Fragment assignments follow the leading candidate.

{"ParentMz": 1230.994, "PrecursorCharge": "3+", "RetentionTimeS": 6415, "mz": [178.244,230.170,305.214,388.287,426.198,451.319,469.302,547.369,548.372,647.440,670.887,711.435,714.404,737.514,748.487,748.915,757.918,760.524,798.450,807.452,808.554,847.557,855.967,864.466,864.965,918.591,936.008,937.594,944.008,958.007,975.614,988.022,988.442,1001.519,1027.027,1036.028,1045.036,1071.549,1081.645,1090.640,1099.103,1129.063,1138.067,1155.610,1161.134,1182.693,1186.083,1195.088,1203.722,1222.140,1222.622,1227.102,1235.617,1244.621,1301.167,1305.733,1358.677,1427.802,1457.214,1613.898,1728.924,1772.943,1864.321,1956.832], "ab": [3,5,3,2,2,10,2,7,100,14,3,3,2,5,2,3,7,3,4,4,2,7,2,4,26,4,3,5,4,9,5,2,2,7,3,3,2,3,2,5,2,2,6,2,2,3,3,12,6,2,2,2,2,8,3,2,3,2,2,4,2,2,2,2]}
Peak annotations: 451.319 (y1 +K(tmtpro)), 548.372 (y2 +P), 647.440 (y3 +V), 760.524 (y4 +L), 847.557 (y5 +S), 918.591 (y6 +A), 975.614 (y7 +G), 1090.640 (y8 +D), 1203.722 (y9 +L), 737.514 (b1 +(tmtpro)-K(tmtpro)), 808.554 (b2 +A), 937.594 (b3 +E), 469.302 (b3++), 1081.645 (b5 +GS), 1182.693 (b6 +T), 670.887 (b8++ +GT), 1427.802 (b9 +S), 714.404 (b9++), 757.918 (b10++ +S), 1613.898 (b11 +V), 807.452 (b11++), 1728.924 (b12 +D), 864.965 (b12++), 958.007 (b13++ +W), 1001.519 (b14++ +S), 1045.036 (b15++ +S), 1138.067 (b17++ +AD), 1195.088 (b18++ +N), 1244.621 (b19++ +V), 1301.167 (b20++ +L), 1358.677 (b21++ +D), 748.915 (b10-H2O++), 798.450 (b11-H2O++), 855.967 (b12-H2O++), 1036.028 (b15-H2O++), 1071.549 (b16-H2O++), 1129.063 (b17-H2O++), 1186.083 (b18-H2O++), 1235.617 (b19-H2O++), 1457.214 (b24-H2O++), 305.214 (intact tag)
Sequence: (tmtpro)-K(tmtpro)AEGSTGTSSVDWSSADNVLDGASLVPK(tmtpro) - 99%
PTMs: a TMTpro tag on the N-terminus, a TMTpro tag on K1 and a TMTpro tag on K28
Molecular formula: C141[13C]21H263N35[15N]6O55
Calculated monoisotopic mass: 3689.9570 Da
Matched intensity: 83%
Cleavages seen: 24 of 27
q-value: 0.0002
Organism: Homo sapiens

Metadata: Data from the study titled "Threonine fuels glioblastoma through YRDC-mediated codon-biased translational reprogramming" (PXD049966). The biological source of the sample is Homo sapiens. The sample: strain: GSC456; material: glioblastoma stem cells; health: glioblastoma; fraction: 04. Peptides were generated by digestion with trypsin. Precursors were fragmented using HCD; instrument: Orbitrap Fusion Lumos.